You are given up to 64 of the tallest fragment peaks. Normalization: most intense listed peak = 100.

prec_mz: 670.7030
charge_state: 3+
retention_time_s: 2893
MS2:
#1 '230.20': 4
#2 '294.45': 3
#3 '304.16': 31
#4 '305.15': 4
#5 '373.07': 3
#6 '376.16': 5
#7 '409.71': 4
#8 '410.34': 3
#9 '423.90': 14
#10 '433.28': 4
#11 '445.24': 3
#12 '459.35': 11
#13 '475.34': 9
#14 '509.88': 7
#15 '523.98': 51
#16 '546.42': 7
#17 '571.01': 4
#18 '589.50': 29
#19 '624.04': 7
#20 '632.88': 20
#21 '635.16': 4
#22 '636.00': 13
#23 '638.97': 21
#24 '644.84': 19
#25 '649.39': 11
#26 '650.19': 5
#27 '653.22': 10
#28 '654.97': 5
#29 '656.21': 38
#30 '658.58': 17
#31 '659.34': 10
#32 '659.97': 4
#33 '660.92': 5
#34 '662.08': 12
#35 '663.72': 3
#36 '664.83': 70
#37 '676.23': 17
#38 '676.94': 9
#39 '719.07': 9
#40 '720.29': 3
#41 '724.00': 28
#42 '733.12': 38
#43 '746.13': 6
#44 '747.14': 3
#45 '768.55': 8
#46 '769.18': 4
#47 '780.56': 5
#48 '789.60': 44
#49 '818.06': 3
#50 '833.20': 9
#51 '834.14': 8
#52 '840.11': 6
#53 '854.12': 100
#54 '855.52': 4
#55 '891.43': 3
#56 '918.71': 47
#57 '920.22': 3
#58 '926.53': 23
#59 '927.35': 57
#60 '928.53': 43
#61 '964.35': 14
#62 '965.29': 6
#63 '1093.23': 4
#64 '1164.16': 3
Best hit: [TMT6plex]-K[TMT6plex]TGTAEMSSILEER
Est. probability: 99%
Theoretical neutral mass: 2009.0869 Da
Precursor mass error: +0.1 ppm
Bond coverage: 11 of 13
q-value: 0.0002
Taxon: Mus musculus
Precursor neutral mass: 2009.087 Da
Termini: one end was not made by the enzyme
Order not fixed by the main ion series: K1-T2, G3-T4
Annotated peaks: 854.12 = b12++, 664.83 = precursor-H2O+++, 523.98 = b6++, 918.71 = b13++, 789.60 = b11++, 733.12 = b10++, 304.16 = y2, 589.50 = b7++, 724.00 = b10-H2O++, 632.88 = b8++, 676.23 = b9++, 423.90 = b4++, 964.35 = y8, 662.08 = y12++, 459.35 = b5++, 833.20 = y7, 546.42 = y4, 965.29 = y8 M+1, 433.28 = y3

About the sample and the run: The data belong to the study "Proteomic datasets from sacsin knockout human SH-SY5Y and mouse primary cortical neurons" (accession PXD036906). The sample under study is from Mus musculus. Digestion: trypsin. The fragments were produced by CID. Expect fragment mass errors of up to 0.5 m/z.